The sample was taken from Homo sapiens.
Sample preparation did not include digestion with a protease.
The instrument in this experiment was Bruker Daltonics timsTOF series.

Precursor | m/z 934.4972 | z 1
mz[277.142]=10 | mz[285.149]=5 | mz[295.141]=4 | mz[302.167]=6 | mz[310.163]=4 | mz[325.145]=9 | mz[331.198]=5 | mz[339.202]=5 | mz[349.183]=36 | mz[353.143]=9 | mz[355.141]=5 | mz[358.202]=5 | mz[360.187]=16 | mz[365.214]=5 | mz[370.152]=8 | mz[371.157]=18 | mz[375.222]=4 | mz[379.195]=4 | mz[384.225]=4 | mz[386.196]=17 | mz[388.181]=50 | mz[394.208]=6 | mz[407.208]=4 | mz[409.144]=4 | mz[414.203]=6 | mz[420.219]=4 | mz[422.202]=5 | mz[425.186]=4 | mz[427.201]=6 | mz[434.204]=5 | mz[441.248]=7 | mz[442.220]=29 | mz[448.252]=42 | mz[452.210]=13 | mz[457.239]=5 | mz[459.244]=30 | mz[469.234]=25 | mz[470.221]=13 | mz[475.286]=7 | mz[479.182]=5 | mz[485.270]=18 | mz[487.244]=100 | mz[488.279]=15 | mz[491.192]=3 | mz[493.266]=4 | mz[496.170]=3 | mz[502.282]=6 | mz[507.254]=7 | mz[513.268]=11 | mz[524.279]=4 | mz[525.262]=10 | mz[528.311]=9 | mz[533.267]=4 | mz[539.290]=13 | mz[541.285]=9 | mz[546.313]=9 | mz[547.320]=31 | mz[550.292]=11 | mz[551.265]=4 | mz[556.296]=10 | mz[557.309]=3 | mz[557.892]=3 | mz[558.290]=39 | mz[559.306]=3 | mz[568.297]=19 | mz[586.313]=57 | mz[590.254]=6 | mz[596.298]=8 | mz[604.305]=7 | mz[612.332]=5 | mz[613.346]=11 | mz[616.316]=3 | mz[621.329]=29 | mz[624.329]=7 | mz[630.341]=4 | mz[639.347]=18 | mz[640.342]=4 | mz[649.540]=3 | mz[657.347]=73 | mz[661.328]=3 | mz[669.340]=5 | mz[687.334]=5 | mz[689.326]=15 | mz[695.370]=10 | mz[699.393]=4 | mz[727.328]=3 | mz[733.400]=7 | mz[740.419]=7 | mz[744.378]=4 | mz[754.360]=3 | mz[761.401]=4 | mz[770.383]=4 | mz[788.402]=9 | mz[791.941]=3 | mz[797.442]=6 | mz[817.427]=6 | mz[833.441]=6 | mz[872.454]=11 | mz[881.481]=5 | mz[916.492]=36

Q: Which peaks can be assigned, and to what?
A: 349.183 -> y3, 448.252 -> y4, 547.320 -> y5, 833.441 -> y8, 388.181 -> b4, 487.244 -> b5, 586.313 -> b6, 657.347 -> b7, 371.157 -> b4-NH3, 469.234 -> b5-H2O, 470.221 -> b5-NH3, 568.297 -> b6-H2O, 770.383 -> b8-H2O, 360.187 -> a4, 459.244 -> a5, 916.492 -> prec-H2O, 285.149 -> int GQV, 384.225 -> int GQVV, 386.196 -> int TGQV

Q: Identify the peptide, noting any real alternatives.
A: TTGQVVAMK
ID confidence: very strong, 99%